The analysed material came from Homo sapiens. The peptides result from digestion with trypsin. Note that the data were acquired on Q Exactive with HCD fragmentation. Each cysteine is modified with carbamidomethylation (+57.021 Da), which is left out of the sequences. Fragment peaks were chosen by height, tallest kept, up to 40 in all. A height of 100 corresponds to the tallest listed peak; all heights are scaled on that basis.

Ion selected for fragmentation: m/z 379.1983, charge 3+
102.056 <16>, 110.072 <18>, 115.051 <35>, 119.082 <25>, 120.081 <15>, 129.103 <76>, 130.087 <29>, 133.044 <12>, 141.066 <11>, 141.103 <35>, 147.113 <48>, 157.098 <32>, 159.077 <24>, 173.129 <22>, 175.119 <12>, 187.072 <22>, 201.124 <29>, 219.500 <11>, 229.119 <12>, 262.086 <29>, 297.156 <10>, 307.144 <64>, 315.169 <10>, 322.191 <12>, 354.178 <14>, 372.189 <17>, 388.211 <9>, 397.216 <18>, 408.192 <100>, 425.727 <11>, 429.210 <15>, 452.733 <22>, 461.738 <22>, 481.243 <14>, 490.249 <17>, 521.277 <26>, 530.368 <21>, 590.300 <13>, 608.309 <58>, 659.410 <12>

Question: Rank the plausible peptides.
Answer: VGEK[GG]SLTCK, confident

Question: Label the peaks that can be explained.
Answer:
* 147.113 = y(1)
* 307.144 = y(2)
* 408.192 = y(3)
* 521.277 = y(4)
* 608.309 = y(5)
* 425.727 = y(6)²⁺
* 490.249 = y(7)²⁺
* 157.098 = b(2)
* 130.087 = y(1)-NH3
* 590.300 = y(5)-H2O
* 481.243 = y(7)-H2O²⁺
* 129.103 = a(2)
* 159.077 = internal-GE-CO
* 173.129 = internal-SL-CO
* 187.072 = internal-GE
* 201.124 = internal-SL
* 262.086 = internal-TC
* 354.178 = internal-EK[GG]-H2O
* 372.189 = internal-EK[GG]
* 429.210 = internal-GEK[GG]
* 102.056 = immonium E
* 133.044 = immonium C(cam)